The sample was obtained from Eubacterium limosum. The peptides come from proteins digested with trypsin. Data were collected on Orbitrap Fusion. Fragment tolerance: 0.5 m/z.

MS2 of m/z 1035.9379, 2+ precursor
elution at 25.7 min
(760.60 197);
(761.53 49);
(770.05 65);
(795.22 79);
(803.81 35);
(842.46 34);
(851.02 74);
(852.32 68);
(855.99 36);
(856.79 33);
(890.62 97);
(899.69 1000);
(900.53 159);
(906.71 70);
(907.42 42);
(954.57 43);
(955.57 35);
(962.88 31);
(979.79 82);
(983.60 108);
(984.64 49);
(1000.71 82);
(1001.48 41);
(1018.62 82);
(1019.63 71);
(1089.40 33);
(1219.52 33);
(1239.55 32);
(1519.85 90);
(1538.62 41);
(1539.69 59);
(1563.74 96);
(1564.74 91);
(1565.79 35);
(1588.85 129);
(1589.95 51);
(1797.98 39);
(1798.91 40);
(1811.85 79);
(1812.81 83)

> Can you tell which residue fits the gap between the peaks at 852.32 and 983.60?
The residue mass of methionine (M) is 131.04, which matches the gap of 131.28.

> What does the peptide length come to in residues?
It contains 16 residues.

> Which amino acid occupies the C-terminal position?
K (lysine).

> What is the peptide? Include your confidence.
IC[Carbamidomethyl]PHC[Carbamidomethyl]QYEMNESFDIK - 99%

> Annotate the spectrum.
851.02: y13(2+); 852.32: y7; 890.62: y14-18(2+); 899.69: y14(2+); 979.79: y15(2+); 983.60: y8; 984.64: y8+i; 1219.52: b9; 1563.74: y12; 1564.74: y12+i; 1797.98: y14; 1798.91: y14+i; 1811.85: b14; 1812.81: b14+i